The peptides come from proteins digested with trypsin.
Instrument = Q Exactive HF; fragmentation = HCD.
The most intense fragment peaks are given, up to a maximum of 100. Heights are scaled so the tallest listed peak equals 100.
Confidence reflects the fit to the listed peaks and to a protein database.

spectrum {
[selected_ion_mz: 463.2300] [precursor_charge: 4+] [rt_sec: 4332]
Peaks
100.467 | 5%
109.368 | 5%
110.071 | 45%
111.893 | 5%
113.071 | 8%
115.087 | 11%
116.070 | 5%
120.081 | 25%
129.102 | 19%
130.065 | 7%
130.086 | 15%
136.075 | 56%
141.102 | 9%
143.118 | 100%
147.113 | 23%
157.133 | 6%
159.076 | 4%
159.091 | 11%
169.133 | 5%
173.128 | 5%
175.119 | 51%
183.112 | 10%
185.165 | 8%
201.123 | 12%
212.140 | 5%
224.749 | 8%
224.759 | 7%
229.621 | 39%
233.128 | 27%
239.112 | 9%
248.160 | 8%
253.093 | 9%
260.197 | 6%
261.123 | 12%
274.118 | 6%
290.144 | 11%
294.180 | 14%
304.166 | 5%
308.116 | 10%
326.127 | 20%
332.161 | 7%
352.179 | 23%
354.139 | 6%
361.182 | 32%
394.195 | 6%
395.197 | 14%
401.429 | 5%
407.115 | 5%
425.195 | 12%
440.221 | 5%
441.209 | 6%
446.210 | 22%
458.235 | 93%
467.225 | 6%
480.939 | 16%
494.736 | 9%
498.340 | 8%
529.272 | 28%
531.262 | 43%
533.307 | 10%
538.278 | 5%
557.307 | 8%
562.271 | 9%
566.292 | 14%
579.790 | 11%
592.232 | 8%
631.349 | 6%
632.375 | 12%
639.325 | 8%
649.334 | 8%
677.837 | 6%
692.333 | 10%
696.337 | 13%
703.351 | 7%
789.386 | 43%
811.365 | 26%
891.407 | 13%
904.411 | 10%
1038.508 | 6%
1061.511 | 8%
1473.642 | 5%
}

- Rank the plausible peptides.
  1) GLGMHVITHDPYAPADR	almost certain, 99%

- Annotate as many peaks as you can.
  110.07 [imm. H]; 136.08 [imm. Y]; 143.12 [a2]; 175.12 [y1]; 229.62 [y4²⁺]; 233.13 [PY-CO internal]; 239.11 [TH internal]; 253.09 [HD internal]; 261.12 [PY internal]; 290.14 [y2]; 326.13 [GMH internal]; 332.16 [PYA internal]; 354.14 [THD internal]; 361.18 [y3]; 395.20 [y7²⁺]; 425.20 [GMHV internal]; 440.22 [y4-H2O]; 458.24 [y4]; 467.23 [ITHD internal]; 529.27 [y5]; 531.26 [b10²⁺]; 579.79 [b11²⁺]; 677.84 [y12²⁺]; 692.33 [y6]; 789.39 [y7]; 904.41 [y8]; 1061.51 [b10]